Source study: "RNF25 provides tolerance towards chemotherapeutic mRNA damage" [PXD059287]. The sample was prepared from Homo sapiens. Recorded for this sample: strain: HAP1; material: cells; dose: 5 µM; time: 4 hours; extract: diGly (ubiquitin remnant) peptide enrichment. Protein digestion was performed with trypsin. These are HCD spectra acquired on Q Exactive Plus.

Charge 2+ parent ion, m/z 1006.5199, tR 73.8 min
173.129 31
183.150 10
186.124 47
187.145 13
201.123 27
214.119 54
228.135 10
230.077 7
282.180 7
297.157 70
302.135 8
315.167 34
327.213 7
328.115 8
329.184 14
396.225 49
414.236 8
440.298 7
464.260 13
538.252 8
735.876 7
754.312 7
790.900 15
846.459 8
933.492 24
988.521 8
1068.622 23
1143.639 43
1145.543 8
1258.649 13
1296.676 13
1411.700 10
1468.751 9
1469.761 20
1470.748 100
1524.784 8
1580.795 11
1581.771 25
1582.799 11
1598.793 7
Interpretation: NVTVQPDDPISFMQLTAK(+8.01)
Estimated probability: 0.99
Other candidates: nothing close
PTMs: a heavy SILAC label on K18
Theoretical neutral mass: 2011.0176 Da
Backbone bonds with an ion: 10 of 17
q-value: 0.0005
Source protein: Coatomer subunit beta (COPB1, P53618)
Residues: 662-679
Protein's organism: Homo sapiens
Measured neutral mass: 2011.025 Da
Order not shown by the fragments: N1-V2, P6-D7, P9-I10, F12-Q14, T16-K18
Interpreted peaks:
ion	m/z
int(VT-28)	173.129
a2	186.124
int(VT)	201.123
b2	214.119
int(VQ)	228.135
b3-18	297.157
b3	315.167
y3	327.213
int(PDD)	328.115
int(TVQ)	329.184
b4-18	396.225
b4	414.236
y4	440.298
int(PDDPI)	538.252
y13^2	735.876
y14-18^2	790.900
y7	846.459
y8	933.492
y10	1143.639
y11	1258.649
y13	1470.748
y14-18	1580.795
y14-17	1581.771
y14	1598.793